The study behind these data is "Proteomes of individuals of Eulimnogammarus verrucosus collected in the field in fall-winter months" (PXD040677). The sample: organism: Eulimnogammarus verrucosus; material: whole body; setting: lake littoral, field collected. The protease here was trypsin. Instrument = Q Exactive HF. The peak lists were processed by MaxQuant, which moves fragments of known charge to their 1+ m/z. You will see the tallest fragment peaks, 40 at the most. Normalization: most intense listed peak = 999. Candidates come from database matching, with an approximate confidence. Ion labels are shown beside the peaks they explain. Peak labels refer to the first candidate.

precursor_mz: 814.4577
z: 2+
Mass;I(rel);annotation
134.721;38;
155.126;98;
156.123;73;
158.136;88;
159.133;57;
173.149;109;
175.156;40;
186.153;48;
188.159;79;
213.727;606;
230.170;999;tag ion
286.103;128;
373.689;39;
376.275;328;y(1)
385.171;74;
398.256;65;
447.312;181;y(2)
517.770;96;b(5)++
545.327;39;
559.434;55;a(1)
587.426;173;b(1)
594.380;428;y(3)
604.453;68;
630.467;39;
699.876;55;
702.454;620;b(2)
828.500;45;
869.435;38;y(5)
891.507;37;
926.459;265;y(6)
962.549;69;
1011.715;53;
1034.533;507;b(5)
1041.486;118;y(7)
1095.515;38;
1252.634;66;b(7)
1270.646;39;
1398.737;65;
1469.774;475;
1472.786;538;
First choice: [TMT6plex]-K[TMT6plex]DGC[Carbamidomethyl]DFAK[TMT6plex] (99%)
Share of listed intensity explained: 56% | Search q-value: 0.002